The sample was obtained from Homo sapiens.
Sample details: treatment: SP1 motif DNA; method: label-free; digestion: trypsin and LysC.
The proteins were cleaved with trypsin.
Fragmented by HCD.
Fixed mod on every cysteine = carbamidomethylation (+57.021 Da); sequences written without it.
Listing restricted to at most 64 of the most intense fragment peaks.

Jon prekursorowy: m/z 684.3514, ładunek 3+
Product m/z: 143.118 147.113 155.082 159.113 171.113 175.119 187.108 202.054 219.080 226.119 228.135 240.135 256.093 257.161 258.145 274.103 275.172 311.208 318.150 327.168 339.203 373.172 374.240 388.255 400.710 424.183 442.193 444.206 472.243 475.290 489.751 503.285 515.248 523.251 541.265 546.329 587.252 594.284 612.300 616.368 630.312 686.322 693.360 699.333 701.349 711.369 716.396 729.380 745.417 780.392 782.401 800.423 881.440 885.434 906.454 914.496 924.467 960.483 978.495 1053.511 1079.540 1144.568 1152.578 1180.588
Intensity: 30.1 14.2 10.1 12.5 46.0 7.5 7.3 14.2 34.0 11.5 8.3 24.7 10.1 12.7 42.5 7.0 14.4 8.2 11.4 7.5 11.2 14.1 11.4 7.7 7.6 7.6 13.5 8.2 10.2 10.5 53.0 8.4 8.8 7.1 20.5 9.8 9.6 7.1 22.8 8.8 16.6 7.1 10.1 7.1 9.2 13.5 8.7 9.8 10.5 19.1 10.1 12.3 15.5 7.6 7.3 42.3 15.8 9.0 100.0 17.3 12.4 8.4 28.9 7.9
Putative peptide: VASVDSAVAATTPTSM(ox)ATVQK
Estimated probability: 0.99
Modified residues: oxidation on M16
Chemical formula: C85H147N23O33S
Calculated mass: 2050.0252 Da
Precursor mass error: +3.5 ppm
Bonds covered: 17 of 20
Protein match: Protein CUSTOS (CUSTOS, Q96C57)
Protein positions: 200-220
Neutral mass: 2050.032 Da
Order taken from the database: V1-A2, V4-D5, S6-A7
Peaks accounted for:
978.495,y(9)
489.751,y(9)^2
171.113,b(2)
258.145,b(3)
914.496,y(9)-CH4SO
219.080,int M(ox)A
143.118,a(2)
240.135,b(3)-H2O
612.300,b(7)-H2O
541.265,b(6)-H2O
780.392,y(7)
630.312,b(7)
881.440,y(8)
275.172,y(2)
147.113,y(1)
373.172,int ASVD
711.369,y(14)^2
257.161,y(2)-H2O
159.113,int SV-CO
1079.540,y(10)
800.423,b(9)
374.240,y(3)
339.203,b(4)-H2O
475.290,y(4)
472.243,b(5)
782.401,b(9)-H2O
693.360,y(6)
256.093,int DSA-H2O
546.329,y(5)
729.380,b(8)
960.483,y(9)-H2O
716.396,y(7)-CH4SO
228.135,int VQ
1180.588,y(11)
187.108,int SV
274.103,int DSA